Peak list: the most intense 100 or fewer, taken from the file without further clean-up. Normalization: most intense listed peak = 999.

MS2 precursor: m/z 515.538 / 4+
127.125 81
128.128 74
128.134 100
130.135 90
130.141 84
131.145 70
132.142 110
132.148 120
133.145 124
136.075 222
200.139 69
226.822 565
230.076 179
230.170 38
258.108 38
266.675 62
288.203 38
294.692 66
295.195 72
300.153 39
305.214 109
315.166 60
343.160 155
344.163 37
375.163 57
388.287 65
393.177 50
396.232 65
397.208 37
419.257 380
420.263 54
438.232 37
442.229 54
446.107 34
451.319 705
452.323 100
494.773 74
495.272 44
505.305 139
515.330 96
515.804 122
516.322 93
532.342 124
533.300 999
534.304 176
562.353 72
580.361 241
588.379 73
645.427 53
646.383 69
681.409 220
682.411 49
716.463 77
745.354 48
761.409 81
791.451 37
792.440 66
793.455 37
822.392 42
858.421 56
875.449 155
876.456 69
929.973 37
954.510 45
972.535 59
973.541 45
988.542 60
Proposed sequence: [+304.2071]-NNLDNLVYQTEK[+304.2071] (confident, 99%)
Chemical formula: C78[13C]14H149N19[15N]4O29
Matched intensity: 72%
Protein match: Chaperone protein DnaK (dnaK, Q6MNF8)
Residues: 529-540
Species: Bdellovibrio bacteriovorus
Neutral mass: 2058.123 Da
Fragment assignments:
533.300,b2
451.319,y1
419.257,b1
580.361,y2
136.075,Imm-Y
681.409,y3
230.076,internal DN
534.304,b2 isotope
875.449,b5
343.160,internal NLD
505.305,a2
133.145,reporter ion
132.148,reporter ion
132.142,reporter ion
305.214,cleaved tag
452.323,y1 isotope
128.134,reporter ion
130.135,reporter ion
130.141,reporter ion
127.125,reporter ion
761.409,b4
128.128,reporter ion
562.353,y2-H2O
131.145,reporter ion
876.456,b5 isotope
646.383,b3
792.440,y4-NH3
396.232,y4-H2O^2+
988.542,b6
972.535,y5
375.163,internal YQT-H2O
858.421,b5-NH3
442.229,internal DNLV
420.263,b1 isotope
393.177,internal YQT
682.411,y3 isotope
973.541,y5 isotope
344.163,internal NLD isotope
791.451,y4-H2O

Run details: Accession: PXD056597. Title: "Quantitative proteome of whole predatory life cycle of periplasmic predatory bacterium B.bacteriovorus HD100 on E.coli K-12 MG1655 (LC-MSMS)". The sample was obtained from Bdellovibrio bacteriovorus HD100. Sample conditions: strain: HD100 and K-12 MG1655; material: cell pellet; genotype: wild type; medium: Ca/HEPES buffer. Protein digestion was performed with trypsin. Acquisition was done on Orbitrap Fusion Lumos.